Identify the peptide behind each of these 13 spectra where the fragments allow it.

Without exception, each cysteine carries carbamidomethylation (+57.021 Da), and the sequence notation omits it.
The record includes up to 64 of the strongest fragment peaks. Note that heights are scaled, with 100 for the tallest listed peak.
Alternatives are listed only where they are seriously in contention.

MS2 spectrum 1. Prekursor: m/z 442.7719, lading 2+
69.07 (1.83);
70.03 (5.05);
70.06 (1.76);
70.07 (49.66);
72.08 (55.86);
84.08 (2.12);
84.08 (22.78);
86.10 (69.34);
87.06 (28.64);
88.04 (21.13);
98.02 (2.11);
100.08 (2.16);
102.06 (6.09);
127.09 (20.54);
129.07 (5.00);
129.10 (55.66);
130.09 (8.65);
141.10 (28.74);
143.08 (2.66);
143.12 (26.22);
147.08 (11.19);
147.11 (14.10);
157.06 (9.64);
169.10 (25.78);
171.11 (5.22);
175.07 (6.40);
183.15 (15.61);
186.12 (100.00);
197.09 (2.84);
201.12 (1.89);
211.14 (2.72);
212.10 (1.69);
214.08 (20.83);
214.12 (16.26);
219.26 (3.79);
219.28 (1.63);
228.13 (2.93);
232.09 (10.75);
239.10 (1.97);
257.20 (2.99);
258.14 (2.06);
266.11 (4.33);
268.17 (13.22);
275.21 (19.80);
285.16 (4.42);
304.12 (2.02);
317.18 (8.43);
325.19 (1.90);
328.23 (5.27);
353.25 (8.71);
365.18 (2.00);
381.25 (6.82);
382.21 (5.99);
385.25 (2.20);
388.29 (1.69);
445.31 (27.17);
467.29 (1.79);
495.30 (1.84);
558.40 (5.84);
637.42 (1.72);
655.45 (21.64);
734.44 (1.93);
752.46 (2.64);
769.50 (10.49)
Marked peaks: nothing assigned
Best candidate: no peptide assigned
Precursor neutral mass: 883.529 Da

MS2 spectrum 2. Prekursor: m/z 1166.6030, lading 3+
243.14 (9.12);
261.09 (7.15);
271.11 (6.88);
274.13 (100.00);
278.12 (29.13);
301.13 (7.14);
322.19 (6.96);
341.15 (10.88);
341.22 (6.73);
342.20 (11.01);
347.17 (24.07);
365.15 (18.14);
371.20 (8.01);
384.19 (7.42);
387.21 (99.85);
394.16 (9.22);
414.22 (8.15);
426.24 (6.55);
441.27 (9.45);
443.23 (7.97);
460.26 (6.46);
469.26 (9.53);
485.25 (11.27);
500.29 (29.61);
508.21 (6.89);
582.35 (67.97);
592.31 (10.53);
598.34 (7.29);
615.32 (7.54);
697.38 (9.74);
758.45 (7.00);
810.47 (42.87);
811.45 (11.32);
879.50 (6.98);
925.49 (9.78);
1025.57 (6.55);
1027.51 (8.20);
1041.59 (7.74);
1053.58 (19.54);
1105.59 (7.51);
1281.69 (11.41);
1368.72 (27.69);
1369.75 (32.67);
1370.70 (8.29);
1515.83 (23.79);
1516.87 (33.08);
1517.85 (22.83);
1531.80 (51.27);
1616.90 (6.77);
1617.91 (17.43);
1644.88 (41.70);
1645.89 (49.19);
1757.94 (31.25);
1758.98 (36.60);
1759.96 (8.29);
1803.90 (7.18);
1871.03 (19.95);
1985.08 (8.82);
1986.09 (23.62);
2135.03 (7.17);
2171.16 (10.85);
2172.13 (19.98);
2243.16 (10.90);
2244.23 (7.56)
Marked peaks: nothing assigned
Best candidate: no peptide assigned
Precursor neutral mass: 3496.787 Da

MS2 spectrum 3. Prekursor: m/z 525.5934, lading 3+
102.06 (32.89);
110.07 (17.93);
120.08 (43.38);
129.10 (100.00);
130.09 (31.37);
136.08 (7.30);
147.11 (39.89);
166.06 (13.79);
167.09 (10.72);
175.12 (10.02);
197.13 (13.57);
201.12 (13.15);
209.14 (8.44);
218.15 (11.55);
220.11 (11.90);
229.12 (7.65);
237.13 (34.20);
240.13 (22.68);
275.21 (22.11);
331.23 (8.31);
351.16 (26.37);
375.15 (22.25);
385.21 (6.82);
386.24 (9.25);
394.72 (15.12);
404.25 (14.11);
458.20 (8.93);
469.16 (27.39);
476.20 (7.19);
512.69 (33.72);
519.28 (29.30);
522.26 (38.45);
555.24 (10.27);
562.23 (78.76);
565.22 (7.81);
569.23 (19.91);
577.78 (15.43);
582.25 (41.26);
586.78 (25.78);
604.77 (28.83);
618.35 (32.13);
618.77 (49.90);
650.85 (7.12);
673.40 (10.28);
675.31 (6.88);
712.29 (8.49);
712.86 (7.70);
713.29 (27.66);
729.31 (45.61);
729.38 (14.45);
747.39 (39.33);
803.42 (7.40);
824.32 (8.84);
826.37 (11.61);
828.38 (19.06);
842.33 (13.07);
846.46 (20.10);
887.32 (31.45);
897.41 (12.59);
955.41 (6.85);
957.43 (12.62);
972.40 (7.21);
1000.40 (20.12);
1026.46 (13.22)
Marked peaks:
ion	m/z
a1	102.06
y1-H2O	129.10
y1-NH3	130.09
Y immonium	136.08
y1	147.11
y4-H3PO4++	237.13
y2	275.21
y3-H2O	386.24
y3	404.25
b4	519.28
b5	618.35
Best candidate: (ac)-SILYVNGNTS(ph)EKK (55%) or (ac)-SILYVNGNT(ph)SEKK (35%)
Precursor neutral mass: 1573.758 Da

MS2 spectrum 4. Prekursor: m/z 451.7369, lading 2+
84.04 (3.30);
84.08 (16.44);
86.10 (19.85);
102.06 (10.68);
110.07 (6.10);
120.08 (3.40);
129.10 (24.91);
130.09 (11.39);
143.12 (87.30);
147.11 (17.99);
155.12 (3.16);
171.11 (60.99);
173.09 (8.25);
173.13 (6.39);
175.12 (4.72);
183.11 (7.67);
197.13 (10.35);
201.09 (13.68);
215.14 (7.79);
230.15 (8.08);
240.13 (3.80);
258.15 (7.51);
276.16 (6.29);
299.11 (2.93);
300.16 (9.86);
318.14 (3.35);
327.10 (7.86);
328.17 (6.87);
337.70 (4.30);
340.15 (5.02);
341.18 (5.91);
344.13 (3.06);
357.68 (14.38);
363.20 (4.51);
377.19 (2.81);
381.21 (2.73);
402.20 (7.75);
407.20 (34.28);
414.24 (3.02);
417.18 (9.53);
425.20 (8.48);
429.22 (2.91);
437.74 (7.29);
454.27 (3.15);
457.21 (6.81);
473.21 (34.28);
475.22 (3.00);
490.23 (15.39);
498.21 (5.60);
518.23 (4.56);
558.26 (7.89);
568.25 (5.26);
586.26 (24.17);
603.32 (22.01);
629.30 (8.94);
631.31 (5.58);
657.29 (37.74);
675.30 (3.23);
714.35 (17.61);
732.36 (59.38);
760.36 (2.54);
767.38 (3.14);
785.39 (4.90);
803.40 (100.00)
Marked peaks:
ion	m/z
K-NH3 immonium	84.08
L/I immonium	86.10
a1	143.12
b1	171.11
y1	175.12
a2	258.15
b3	417.18
a4	490.23
b4	518.23
a5	603.32
b5	631.31
Best candidate: (ac)-KDMTLPR (90%)
Modifications: acetylation on the N-terminus
Theoretical neutral mass: 901.4691 Da
Matched intensity: 29%
Precursor neutral mass: 901.459 Da
Residues the ladder does not order: D2-M3

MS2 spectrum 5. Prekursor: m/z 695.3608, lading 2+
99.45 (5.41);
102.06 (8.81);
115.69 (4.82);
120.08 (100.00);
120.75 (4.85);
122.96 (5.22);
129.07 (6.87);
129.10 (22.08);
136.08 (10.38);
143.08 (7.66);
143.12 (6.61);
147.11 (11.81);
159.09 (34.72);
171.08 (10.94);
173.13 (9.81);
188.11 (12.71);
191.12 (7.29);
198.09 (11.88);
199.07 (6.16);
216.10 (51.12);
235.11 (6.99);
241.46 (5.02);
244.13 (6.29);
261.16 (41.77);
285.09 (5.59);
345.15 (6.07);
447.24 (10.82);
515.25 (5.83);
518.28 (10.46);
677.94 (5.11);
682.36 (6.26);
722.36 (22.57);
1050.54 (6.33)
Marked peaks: nothing assigned
Best candidate: no reliable match
Precursor neutral mass: 1388.707 Da

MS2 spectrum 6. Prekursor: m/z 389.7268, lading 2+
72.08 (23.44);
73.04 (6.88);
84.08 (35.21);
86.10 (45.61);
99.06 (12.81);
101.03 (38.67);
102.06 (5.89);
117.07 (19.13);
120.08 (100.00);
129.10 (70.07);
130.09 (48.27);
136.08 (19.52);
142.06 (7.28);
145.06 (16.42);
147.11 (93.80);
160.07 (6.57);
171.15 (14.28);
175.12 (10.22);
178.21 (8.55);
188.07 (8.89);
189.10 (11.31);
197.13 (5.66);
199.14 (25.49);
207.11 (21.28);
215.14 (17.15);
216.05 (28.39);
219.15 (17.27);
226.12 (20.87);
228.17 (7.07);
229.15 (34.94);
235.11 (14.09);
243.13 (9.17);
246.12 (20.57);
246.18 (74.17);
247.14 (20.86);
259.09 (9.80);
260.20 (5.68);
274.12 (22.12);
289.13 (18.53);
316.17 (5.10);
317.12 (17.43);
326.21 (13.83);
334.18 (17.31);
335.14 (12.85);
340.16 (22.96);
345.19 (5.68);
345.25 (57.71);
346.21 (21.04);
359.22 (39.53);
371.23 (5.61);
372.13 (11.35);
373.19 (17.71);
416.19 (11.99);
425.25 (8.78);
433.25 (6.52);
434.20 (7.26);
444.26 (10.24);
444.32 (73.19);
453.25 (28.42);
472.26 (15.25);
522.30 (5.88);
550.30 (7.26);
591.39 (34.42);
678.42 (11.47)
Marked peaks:
ion	m/z
V immonium	72.08
K-NH3 immonium	84.08
F immonium	120.08
y1-H2O	129.10
y1-NH3	130.09
y1	147.11
y2-H2O	228.17
y2-NH3	229.15
y2	246.18
SFV-H2O internal	316.17
SFV internal	334.18
y3	345.25
FVV internal	346.21
SFVV internal	433.25
y4	444.32
y5	591.39
y6	678.42
Best candidate: (ac)-GSFVVVK isolated at M+1 (90%)
Modifications: acetylation on the N-terminus
Theoretical neutral mass: 776.4432 Da
Matched intensity: 49%
Precursor neutral mass: 777.439 Da (M+1 peak)
Residues the ladder does not order: none

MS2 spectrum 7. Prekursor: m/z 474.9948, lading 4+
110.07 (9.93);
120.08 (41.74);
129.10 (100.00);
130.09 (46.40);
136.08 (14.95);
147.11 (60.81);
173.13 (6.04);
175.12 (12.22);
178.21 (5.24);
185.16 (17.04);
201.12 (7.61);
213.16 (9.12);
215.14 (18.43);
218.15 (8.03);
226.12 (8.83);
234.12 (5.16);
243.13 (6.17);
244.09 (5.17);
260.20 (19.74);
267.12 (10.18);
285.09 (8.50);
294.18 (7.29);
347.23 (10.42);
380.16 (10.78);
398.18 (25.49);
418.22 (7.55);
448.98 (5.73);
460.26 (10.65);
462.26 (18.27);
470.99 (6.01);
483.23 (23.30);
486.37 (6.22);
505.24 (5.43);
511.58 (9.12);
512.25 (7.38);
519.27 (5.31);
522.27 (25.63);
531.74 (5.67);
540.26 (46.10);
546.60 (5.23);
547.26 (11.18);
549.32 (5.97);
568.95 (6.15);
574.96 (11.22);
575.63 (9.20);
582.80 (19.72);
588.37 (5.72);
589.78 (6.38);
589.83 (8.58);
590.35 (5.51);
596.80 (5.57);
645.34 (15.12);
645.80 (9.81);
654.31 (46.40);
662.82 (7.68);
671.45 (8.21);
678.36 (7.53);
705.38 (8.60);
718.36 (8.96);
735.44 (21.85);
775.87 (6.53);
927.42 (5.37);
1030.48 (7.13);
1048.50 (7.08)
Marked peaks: nothing assigned
Best candidate: no reliable match
Precursor neutral mass: 1895.950 Da

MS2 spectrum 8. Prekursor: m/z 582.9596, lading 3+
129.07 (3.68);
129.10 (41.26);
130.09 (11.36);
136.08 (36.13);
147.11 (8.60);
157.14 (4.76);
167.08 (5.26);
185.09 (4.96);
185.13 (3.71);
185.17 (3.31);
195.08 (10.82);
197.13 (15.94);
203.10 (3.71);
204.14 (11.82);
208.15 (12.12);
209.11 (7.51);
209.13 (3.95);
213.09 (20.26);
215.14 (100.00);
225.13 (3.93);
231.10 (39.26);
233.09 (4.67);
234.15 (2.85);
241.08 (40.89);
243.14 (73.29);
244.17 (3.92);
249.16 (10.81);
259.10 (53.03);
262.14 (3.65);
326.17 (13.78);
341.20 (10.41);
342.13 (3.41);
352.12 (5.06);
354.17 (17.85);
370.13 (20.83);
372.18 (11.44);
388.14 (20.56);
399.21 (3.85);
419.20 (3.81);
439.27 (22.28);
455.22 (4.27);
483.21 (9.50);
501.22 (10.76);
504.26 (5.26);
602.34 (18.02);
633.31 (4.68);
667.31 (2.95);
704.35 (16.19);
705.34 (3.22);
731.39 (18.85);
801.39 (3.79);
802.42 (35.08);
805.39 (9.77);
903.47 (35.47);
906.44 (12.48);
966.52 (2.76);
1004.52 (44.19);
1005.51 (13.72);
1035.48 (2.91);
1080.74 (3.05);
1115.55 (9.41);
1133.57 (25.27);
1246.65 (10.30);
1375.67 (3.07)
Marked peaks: nothing assigned
Best candidate: no confident match
Precursor neutral mass: 1745.857 Da

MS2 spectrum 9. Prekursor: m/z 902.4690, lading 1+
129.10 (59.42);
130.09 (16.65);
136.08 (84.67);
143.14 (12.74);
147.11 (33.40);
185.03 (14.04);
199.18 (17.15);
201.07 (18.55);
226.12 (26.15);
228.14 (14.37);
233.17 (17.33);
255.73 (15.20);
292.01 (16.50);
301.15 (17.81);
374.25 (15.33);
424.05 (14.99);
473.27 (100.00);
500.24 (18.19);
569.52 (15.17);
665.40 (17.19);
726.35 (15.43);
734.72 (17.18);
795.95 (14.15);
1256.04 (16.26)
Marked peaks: nothing assigned
Best candidate: no confident match
Precursor neutral mass: 901.462 Da

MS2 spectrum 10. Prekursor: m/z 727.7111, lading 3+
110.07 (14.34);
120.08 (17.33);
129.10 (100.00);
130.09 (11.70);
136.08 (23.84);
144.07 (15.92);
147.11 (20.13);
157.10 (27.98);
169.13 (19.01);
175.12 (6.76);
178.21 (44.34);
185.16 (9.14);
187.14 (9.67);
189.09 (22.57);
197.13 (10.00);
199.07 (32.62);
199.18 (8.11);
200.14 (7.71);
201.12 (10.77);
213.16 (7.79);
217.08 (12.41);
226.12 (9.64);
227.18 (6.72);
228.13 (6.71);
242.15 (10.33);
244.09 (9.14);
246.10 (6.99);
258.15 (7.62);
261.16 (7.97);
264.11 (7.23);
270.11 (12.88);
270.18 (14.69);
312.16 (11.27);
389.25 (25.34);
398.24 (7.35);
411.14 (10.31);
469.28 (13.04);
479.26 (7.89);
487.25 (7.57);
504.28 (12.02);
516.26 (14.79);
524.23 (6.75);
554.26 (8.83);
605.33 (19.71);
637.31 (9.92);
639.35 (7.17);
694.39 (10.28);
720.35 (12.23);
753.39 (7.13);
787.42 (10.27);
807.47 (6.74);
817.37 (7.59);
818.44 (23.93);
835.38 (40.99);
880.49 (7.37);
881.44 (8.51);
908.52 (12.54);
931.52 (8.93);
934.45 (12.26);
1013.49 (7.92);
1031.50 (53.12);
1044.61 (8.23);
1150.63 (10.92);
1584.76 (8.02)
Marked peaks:
ion	m/z
y1-H2O	129.10
y1-NH3	130.09
y1	147.11
PVD internal	312.16
y3	389.25
y4-NH3	487.25
y4	504.28
y9++	516.26
PVDQN internal	554.26
y5	605.33
y11++	637.31
y6	720.35
y7-H2O	817.37
y7	835.38
b8	908.52
y8	934.45
y18++	1013.49
y9	1031.50
b10	1150.63
y14	1584.76
Best candidate: (ac)-LLQ(deam)AKPVDQNPVDDTN(deam)NKK (70%) or (ac)-LLQAKPVDQNPVDDTN(deam)NKK isolated at M+1 (15%)
Precursor neutral mass: 2180.111 Da

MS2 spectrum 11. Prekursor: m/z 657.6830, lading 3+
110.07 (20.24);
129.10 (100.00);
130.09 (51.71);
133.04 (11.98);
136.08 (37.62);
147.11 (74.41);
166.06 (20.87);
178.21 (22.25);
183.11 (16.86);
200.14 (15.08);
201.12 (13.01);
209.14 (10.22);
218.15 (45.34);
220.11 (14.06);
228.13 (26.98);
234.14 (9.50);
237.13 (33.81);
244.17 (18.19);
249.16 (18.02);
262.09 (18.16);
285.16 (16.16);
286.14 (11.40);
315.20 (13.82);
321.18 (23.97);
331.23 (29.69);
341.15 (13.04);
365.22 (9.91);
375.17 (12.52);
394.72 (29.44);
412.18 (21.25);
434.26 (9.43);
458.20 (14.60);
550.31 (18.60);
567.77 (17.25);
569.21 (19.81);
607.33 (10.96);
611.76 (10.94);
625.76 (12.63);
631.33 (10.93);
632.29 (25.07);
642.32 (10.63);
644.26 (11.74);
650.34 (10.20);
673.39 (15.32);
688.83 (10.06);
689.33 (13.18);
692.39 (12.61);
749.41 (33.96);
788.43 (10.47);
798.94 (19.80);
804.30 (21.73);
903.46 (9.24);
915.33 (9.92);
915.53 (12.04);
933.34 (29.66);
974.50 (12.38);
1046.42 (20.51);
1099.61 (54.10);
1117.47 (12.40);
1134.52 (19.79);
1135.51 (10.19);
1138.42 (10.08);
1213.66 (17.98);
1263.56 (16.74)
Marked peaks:
ion	m/z
y1-H2O	129.10
y1-NH3	130.09
y1	147.11
a2	200.14
y2-NH3	201.12
y2	218.15
b2	228.13
NGL internal	285.16
y3	331.23
b3	375.17
y10++	550.31
y11++	607.33
y6	673.39
y13++	692.39
y14++	749.41
y15++	798.94
y8	915.53
y10	1099.61
y11	1213.66
Best candidate: LNM(ox)VNGLNPSNKDQVLAK (99%)
Modifications: oxidation on M3
Theoretical neutral mass: 1970.0255 Da
Matched intensity: 44%
Precursor neutral mass: 1970.027 Da
Residues the ladder does not order: L1-N2, G6-L7, P9-S10, N11-K12, D13-V15

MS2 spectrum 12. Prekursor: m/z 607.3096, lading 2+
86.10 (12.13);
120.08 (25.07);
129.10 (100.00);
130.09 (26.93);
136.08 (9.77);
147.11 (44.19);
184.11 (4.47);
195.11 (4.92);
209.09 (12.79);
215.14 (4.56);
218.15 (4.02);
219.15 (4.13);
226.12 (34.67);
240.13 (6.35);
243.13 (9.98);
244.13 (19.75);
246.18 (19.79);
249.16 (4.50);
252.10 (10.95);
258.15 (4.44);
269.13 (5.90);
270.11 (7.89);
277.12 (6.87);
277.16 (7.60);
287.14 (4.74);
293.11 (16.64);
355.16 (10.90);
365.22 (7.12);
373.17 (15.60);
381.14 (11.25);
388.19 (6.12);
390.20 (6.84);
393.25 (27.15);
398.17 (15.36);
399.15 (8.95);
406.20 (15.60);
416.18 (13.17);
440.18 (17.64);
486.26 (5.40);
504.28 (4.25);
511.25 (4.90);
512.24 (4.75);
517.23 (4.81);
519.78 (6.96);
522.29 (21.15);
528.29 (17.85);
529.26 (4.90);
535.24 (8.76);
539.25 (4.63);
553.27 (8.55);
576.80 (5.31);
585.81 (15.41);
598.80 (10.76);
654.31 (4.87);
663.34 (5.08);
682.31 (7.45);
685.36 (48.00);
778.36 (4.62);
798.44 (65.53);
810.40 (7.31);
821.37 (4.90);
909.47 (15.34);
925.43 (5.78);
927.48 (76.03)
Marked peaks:
ion	m/z
L/I immonium	86.10
F immonium	120.08
y1-H2O	129.10
y1-NH3	130.09
Y immonium	136.08
y1	147.11
EL-CO internal	215.14
EL internal	243.13
y2	246.18
LY-CO internal	249.16
a2	258.15
EF internal	277.12
LY internal	277.16
YE internal	293.11
ELY-H2O internal	388.19
y3	393.25
ELY internal	406.20
YEF internal	440.18
y4-H2O	504.28
y8-NH3++	519.78
y4	522.29
y8++	528.29
ELYE internal	535.24
YEFV internal	539.25
LYEF internal	553.27
y5	685.36
y6	798.44
y7-H2O	909.47
y7	927.48
Best candidate: (ac)-DKELYEFVK isolated at M+1 (90%)
Modifications: acetylation on the N-terminus
Theoretical neutral mass: 1211.6074 Da
Matched intensity: 68%
Precursor neutral mass: 1212.605 Da (M+1 peak)
Residues the ladder does not order: none

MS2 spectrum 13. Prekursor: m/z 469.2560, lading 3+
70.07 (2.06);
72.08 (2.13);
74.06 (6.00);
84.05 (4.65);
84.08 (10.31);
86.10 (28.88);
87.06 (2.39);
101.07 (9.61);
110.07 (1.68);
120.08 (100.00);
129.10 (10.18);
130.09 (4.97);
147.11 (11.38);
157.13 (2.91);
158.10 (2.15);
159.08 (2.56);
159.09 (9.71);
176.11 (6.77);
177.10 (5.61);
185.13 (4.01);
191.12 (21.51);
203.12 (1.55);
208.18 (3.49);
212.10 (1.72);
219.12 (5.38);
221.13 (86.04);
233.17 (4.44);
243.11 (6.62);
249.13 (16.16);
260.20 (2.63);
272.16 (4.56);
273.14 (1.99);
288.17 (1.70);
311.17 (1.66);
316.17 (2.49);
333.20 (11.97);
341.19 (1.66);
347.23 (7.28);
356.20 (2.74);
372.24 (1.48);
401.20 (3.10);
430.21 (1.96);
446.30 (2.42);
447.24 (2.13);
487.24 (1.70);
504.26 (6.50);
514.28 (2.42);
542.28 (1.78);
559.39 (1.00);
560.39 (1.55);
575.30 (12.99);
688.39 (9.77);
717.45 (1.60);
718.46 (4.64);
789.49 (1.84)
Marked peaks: nothing assigned
Best candidate: unknown
Precursor neutral mass: 1404.746 Da

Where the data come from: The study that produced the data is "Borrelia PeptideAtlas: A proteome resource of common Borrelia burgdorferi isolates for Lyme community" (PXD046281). Sampled organism(s): Borreliella burgdorferi. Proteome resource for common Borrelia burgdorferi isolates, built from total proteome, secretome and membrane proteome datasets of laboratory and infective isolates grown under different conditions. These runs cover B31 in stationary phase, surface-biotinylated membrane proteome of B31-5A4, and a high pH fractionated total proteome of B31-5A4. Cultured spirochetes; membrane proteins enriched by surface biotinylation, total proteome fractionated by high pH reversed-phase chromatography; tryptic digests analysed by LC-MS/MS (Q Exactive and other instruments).